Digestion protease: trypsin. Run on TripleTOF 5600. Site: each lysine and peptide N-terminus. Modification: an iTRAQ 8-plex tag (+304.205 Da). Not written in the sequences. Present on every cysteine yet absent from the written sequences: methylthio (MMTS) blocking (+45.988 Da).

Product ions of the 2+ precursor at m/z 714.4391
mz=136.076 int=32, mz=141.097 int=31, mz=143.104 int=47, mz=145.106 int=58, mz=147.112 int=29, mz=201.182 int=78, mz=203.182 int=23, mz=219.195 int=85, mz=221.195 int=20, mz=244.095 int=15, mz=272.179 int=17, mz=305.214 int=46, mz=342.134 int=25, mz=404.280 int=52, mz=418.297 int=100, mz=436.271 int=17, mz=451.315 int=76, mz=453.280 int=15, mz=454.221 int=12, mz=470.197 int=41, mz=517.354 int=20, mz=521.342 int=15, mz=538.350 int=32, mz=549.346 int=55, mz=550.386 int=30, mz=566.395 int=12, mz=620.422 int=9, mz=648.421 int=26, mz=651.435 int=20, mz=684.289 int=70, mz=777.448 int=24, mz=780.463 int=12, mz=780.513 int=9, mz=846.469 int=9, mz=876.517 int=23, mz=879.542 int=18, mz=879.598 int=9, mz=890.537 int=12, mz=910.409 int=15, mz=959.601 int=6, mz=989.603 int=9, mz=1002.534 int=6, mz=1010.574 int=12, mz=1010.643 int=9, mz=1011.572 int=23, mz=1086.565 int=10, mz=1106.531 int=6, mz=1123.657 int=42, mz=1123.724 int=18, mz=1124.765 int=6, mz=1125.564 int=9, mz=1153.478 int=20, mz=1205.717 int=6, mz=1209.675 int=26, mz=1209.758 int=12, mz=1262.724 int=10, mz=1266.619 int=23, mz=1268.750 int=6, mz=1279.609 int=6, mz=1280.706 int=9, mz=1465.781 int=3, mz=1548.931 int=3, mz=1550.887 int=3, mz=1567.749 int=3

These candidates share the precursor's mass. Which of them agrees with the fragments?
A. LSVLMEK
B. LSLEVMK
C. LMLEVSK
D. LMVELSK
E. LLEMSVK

D = LMVELSK.

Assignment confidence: 0.98
Peak assignments:
- cleaved tag, 305.214
- b1, 418.297
- y1, 451.315
- a2, 521.342
- y2, 538.350
- b2, 549.346
- a3, 620.422
- y3, 651.435
- b4, 777.448
- y4, 780.463
- y5, 879.542
- b5, 890.537
- y6, 1010.574